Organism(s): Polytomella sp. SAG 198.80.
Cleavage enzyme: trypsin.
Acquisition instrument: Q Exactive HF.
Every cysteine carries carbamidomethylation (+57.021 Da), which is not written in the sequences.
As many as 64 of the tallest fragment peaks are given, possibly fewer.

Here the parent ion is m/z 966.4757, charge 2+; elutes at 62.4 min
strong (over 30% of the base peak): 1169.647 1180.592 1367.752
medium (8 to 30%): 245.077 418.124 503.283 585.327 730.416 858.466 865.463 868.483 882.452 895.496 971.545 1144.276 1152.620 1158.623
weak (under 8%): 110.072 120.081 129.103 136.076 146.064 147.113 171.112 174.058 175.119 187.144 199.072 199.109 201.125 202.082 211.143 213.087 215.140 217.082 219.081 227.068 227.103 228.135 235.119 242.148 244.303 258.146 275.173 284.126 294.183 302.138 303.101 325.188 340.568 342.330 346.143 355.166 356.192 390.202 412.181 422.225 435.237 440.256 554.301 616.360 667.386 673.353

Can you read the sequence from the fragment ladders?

The 2+ precursor ion, m/z 966.4757, has neutral mass 1930.937 Da.

y ladder as read from the C-terminus, with water plus a proton (19.018) as the base:
y1 147.113: +128.095 = K
y2 275.173: +128.060 = Q
y3 390.202: +115.029 = D
y4 503.283: +113.081 = L/I
y5 616.360: +113.077 = L/I
y6 730.416: +114.056 = N
y7 858.466: +128.050 = Q
y8 971.545: +113.079 = L/I
y10 1169.647: +198.102 = possibly P + T
y12 1367.752: +198.105 = possibly P + T
Interval from the last y ion to the full peptide (MH+): 564.19 = a gap (residues unknown)

b ions, from the N-terminus, starting at a proton (1.007):
b1 174.058: +173.051 = M with the terminal +42.01
b2 303.101: +129.043 = E
b3 418.124: +115.023 = D

Between the cleavages of b 418.124 and y 1367.752, by the precursor mass: 147.08 = F

What the steps support is [+42.0106]-MEDF[198.105 Da][198.102 Da]LQNLLDQK; they leave the rest open. Each L may be isoleucine.

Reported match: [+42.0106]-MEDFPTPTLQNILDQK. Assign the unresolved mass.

198.105 Da is PT, whose residues add up to 198.100.
198.102 Da is PT, whose residues add up to 198.100.
Peptide mass: 1930.935 Da (calculated).

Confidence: almost certain, 99%
Peaks accounted for: {"imm. F": 120.081, "y1-H2O": 129.103, "a1": 146.064, "y1": 147.113, "int. PT-CO": 171.112, "b1": 174.058, "int. TL-CO": 187.144, "int. PT": 199.109, "int. TL": 215.140, "int. ED-CO": 217.082, "int. ED-H2O": 227.068, "int. NI": 228.135, "int. LQ": 242.148, "int. ED": 245.077, "y2-NH3": 258.146, "y2": 275.173, "b2": 303.101, "int. LQN": 356.192, "y3": 390.202, "b3": 418.124, "y4": 503.283, "y10(2+)": 585.327, "y5": 616.360, "y6": 730.416, "y7": 858.466, "y8": 971.545, "y10-NH3": 1152.620, "y10": 1169.647, "y12": 1367.752}